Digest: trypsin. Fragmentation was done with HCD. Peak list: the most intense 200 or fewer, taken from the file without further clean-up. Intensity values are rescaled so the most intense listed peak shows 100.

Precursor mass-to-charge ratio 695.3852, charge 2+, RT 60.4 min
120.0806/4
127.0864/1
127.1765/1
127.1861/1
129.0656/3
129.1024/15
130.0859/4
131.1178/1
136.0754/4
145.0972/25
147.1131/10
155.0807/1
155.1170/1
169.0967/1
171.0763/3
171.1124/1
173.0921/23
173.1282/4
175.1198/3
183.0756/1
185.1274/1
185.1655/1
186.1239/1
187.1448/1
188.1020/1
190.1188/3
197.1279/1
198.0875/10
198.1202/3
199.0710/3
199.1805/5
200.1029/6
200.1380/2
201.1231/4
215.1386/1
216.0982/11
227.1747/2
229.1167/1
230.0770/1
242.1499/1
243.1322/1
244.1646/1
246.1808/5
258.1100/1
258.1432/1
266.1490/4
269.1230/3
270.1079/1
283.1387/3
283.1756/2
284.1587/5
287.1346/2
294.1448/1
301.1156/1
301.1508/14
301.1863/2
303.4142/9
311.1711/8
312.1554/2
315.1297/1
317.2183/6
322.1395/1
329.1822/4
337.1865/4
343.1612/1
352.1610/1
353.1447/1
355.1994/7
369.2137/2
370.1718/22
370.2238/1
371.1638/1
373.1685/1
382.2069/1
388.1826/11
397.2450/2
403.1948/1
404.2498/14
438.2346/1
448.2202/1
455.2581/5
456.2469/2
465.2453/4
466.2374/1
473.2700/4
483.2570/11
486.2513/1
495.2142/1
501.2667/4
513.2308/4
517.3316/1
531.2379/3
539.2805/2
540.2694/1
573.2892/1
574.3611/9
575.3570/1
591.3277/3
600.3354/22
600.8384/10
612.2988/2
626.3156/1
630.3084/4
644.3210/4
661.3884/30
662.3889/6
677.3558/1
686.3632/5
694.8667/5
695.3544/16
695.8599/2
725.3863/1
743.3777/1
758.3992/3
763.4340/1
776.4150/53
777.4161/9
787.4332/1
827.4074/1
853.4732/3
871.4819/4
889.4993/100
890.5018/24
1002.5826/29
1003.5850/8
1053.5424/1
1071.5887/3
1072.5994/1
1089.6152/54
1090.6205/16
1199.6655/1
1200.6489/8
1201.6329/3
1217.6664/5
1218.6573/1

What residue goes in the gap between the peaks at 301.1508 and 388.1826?
Gap of 87.0318 observed, consistent with residue mass 87.0320 for serine (S).

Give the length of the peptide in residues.
Number of residues: 14.

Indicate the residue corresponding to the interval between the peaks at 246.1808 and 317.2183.
For a gap of 71.0375, the match is alanine (A), with residue mass 71.0371.

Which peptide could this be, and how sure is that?
TAQSIIDSGLSAVK (99%)

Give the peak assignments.
ion	m/z
y1	147.1131
y2	246.1808
y3	317.2183
y4	404.2498
y5	517.3316
y6	574.3611
y7	661.3884
y8	776.4150
y9	889.4993
y10	1002.5826
y11	1089.6152
y12	1217.6664
b2	173.0921
b3	301.1508
b4	388.1826
b5	501.2667
y1-H2O	129.1024
y1-NH3	130.0859
y8-H2O	758.3992
y9-H2O	871.4819
y12-H2O	1199.6655
y12-NH3	1200.6489
y12-H2O 2+	600.3354
b2-H2O	155.0807
b3-H2O	283.1387
b4-H2O	370.1718
b5-H2O	483.2570
a2	145.0972
a5	473.2700
internal-GL	171.1124
internal-SI-CO	173.1282
internal-QS-CO	188.1020
internal-QS-H2O	198.0875
internal-II-CO	199.1805
internal-AQ	200.1029
internal-SI	201.1231
internal-QS	216.0982
internal-II	227.1747
internal-ID	229.1167
internal-SGL	258.1432
internal-AQS-H2O	269.1230
internal-AQS	287.1346
internal-QSI-H2O	311.1711
internal-QSI	329.1822
y12-H2O 2+ isotope	600.8384
y7 isotope	662.3889
y8 isotope	777.4161
y9 isotope	890.5018
y10 isotope	1003.5850
y11 isotope	1090.6205

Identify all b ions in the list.
b2, b3, b4 and b5.